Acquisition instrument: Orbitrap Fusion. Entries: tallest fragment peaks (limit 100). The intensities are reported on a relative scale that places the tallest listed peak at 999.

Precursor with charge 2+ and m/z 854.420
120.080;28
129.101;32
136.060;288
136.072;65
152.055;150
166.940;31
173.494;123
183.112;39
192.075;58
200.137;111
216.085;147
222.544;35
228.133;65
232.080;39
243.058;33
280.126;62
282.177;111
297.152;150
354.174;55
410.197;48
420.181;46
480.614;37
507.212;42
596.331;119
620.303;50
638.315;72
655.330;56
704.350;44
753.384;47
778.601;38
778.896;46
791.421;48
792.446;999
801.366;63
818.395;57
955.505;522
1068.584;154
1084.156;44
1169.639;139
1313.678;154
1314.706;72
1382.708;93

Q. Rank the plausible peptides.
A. NLS[Phospho]GSTLYPVSNIPR[Label:13C(6)15N(4)] [very strong]

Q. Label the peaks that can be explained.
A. Imm-Y 136.072; a2+ 200.137; b2+ 228.133; y2+ 282.177; b3-H3PO4+ 297.152; b4-H3PO4+ 354.174; y5+ 596.331; b7-H3PO4+ 655.330; y7+ 792.446; b8-H3PO4+ 818.395; y8+ 955.505; y9+ 1068.584; y10+ 1169.639; y12+ 1313.678; y13-H3PO4+ 1382.708

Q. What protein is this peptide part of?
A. DNA-binding protein RFX7 (RFX7, Q2KHR2), residues 1176 to 1190.

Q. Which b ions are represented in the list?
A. b2.

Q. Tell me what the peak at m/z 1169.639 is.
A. m/z 1169.639 = y10+; the last 10 residues (TLYPVSNIPR), charge 1+.

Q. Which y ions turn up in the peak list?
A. y2, y5, y7, y8, y9, y10 and y12.